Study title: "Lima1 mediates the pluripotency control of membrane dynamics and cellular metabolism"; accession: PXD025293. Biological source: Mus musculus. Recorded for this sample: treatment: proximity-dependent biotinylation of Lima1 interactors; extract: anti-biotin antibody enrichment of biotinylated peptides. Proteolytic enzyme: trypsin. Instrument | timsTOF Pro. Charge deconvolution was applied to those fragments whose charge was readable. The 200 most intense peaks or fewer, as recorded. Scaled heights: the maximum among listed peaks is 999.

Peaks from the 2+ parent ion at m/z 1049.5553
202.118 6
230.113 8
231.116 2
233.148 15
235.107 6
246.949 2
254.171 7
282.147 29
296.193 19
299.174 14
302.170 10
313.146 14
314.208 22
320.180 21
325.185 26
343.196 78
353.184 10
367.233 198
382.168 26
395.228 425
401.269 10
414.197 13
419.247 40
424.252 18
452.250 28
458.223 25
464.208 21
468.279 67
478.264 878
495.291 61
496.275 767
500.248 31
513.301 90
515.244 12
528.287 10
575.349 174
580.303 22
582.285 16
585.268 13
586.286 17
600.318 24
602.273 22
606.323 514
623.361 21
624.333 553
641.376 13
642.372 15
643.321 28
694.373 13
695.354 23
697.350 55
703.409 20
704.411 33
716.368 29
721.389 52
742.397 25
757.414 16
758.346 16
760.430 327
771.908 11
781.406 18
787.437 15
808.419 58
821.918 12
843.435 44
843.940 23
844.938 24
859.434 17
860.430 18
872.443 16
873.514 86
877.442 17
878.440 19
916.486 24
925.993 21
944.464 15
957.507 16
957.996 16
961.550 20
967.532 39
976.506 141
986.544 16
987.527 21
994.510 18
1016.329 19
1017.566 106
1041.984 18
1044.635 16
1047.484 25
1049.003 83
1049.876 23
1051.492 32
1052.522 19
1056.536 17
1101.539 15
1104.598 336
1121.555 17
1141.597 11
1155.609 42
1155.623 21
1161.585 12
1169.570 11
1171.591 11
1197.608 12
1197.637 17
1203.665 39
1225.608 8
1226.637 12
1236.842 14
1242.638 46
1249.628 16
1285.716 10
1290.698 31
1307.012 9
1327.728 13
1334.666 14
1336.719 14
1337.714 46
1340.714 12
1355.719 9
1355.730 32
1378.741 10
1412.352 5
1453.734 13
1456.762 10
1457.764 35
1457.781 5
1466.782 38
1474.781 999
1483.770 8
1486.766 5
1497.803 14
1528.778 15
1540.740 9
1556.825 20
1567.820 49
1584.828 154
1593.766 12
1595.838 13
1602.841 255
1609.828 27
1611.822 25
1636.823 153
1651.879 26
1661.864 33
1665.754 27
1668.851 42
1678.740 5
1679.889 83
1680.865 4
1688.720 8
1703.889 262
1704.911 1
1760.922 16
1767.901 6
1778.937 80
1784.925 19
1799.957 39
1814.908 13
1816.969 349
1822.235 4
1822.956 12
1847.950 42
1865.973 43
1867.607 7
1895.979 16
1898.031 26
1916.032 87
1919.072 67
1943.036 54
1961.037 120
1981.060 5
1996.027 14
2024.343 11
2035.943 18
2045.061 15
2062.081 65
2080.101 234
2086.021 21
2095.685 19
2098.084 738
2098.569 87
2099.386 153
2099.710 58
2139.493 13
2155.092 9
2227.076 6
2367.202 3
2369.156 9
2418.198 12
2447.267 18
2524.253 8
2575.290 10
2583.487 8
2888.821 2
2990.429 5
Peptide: [Gln->pyro-Glu]-QLGITNVLSLFC[Carbamidomethyl]AALTEHK
Confidence: good
Not ruled out: -
Modified residues: cyclisation to pyroglutamate on the N-terminus and carbamidomethylation on C12; Elemental formula: C94H152N24O28S; Precursor error: +1.5 ppm; Bonds covered: 7 of 18; Taxon: Mus musculus
Peak annotations: 282.15 (b3), 314.21 (int LSL), 367.23 (a4), 395.23 (b4), 478.26 (b5-H2O), 496.28 (b5), 695.35 (y12(2+)), 843.44 (y15-H2O(2+)), 843.94 (y15-H2O(2+) 13C), 976.51 (b18(2+)), 1171.59 (y10-H2O), 1453.73 (b14-H2O), 1567.82 (b15-NH3), 1584.83 (b15), 1602.84 (y14), 1668.85 (b16-NH3), 1703.89 (y15), 1799.96 (y16-NH3), 1814.91 (b17), 1816.97 (y16)